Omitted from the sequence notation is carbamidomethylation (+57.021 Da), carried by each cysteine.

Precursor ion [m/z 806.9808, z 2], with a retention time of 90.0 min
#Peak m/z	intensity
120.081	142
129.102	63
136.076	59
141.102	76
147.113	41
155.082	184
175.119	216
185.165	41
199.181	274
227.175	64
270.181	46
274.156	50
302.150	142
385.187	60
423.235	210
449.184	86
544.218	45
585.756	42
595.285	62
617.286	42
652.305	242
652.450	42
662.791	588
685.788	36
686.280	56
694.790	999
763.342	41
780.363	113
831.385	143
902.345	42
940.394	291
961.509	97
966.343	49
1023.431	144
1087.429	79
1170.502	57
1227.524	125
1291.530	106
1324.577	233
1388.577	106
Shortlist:
- GLVLLRPPTSLQYR (60%)
Observed mass: 1611.947 Da
Fragment assignments: 175.119 -> y1, 961.509 -> y8, 136.076 -> imm Y, 270.181 -> b3, 652.450 -> b6
Probable co-eluting peptide: IIPGFM(+15.99)CQGGDFTR, 2+, precursor 807.87. Ions: 227.175 -> b2, 423.235 -> y3, 595.285 -> y5, 652.305 -> y6, 780.363 -> y7, 940.394 -> y8, 1087.429 -> y9, 1388.577 -> y12

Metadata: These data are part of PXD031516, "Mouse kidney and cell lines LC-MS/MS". The sample was taken from Mus musculus. Recorded for this sample: genotype: wild type. Proteolytic enzyme: trypsin. Fragmentation was carried out by HCD.